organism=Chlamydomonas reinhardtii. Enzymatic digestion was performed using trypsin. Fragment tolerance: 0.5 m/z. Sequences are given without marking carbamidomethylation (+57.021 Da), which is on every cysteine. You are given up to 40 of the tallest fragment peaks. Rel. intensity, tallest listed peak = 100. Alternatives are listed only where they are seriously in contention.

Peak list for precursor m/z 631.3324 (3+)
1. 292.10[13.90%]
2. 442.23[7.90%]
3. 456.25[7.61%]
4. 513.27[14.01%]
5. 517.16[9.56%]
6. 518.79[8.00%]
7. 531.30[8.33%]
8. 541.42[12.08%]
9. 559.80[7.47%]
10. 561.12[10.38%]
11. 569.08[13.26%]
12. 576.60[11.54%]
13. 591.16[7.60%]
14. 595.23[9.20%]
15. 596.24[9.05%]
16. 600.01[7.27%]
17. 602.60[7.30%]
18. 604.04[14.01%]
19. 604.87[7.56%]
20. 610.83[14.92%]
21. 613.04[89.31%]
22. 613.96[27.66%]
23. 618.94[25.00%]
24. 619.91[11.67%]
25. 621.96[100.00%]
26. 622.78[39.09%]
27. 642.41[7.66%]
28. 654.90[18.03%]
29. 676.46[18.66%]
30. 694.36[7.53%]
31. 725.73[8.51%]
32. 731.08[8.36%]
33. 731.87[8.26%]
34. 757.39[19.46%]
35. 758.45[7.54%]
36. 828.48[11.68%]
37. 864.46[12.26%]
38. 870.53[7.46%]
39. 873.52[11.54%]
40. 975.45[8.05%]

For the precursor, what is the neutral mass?
It comes to 1890.975 Da, via (m/z − 1.00728) × 3.

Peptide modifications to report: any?
No reportable modification.

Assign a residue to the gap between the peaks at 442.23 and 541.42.
The gap is 99.19, which matches valine (V), residue mass 99.07.

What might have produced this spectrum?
{"TKLVVSECFADEGPVLK": "99%"}

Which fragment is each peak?
442.23 b4, 456.25 y4, 513.27 y5, 541.42 b5, 642.41 y6, 676.46 y12^2, 725.73 y13^2, 757.39 y7 or b7, 828.48 y8, 864.46 b16-H2O^2, 873.52 b16^2, 975.45 y9

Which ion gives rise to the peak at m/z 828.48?
m/z 828.48 is due to y8, that is, the last 8 residues (ADEGPVLK), charge 1+.

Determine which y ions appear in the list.
y4, y5, y6, y8, y9, y12 and y13.

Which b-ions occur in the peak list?
b4, b5 and b16.

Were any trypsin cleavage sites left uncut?
Yes; the enzyme missed 1, after K2.